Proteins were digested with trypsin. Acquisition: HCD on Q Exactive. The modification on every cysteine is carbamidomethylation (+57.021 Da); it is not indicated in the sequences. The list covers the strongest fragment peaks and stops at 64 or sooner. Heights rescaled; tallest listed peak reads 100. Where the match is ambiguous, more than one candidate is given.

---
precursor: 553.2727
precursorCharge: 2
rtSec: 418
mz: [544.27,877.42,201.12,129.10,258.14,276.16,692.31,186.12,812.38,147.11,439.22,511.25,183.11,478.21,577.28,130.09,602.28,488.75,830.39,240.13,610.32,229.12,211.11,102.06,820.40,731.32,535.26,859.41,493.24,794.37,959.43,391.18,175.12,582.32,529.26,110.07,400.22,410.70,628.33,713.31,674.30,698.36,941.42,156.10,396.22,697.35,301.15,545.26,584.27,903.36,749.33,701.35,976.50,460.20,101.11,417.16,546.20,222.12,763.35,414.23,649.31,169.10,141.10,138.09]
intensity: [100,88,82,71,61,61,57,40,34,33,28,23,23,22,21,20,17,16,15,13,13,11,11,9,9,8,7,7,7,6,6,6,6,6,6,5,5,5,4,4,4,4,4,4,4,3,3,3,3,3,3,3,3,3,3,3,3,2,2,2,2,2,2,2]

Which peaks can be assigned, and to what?
y1 +K 147.11
y2 +E 276.16
y3 +D 391.18
y4 +S 478.21
y5 +V 577.28
y6 +D 692.31
y7 +K 820.40
y7(2+) 410.70
y8 +G 877.42
y8(2+) 439.22
y9 +V 976.50
y9(2+) 488.75
b2 +EV 229.12
b4 +GK 414.23
b5 +D 529.26
b6 +V 628.33
b8 +SD 830.39
b9 +E 959.43
y1-H2O 129.10
y1-NH3 130.09
y4-H2O 460.20
y6-H2O 674.30
y8-H2O 859.41
b2-H2O 211.11
b4-H2O 396.22
b5-H2O 511.25
b6-H2O 610.32
b7-H2O 697.35
b8-H2O 812.38
b9-H2O 941.42
a1 102.06
a2 201.12
a3 258.14
precursor-H2O(2+) 544.27
int GK 186.12
int GKD 301.15
int VGKD 400.22
int DVSD 417.16
immonium K 101.11

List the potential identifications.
{"EVGKDVSDEK": 0.99}

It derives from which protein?
Citrate synthase, mitochondrial (CS, O75390), residues 318 to 327.